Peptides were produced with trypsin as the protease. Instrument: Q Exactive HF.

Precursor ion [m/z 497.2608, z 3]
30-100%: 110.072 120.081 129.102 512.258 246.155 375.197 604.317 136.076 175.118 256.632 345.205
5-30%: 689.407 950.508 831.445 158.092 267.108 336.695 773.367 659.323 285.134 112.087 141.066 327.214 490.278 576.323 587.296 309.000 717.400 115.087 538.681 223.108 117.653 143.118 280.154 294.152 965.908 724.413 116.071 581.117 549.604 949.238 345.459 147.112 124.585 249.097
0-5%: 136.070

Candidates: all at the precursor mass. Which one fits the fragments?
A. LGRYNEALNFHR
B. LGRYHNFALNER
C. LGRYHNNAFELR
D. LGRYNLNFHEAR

D: LGRYNLNFHEAR. Matches among the b and y ions: 4 for A, 4 for B, 4 for C and 12 for D.

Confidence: confident, 99%
Interpreted peaks: y1 at 175.118, y2 at 246.155, y3 at 375.197, y4 at 512.258, y4²⁺ at 256.632, y5 at 659.323, y6 at 773.367, b3 at 327.214, b4 at 490.278, b5 at 604.317, b6 at 717.400, b7 at 831.445, y1-NH3 at 158.092, b5-NH3 at 587.296, b5-NH3²⁺ at 294.152, a2 at 143.118, a5 at 576.323, a6 at 689.407, internal HE-H2O at 249.097, internal HE at 267.108, internal FH at 285.134, imm(H) at 110.072, imm(R-NH3) at 112.087, imm(F) at 120.081, imm(Y) at 136.076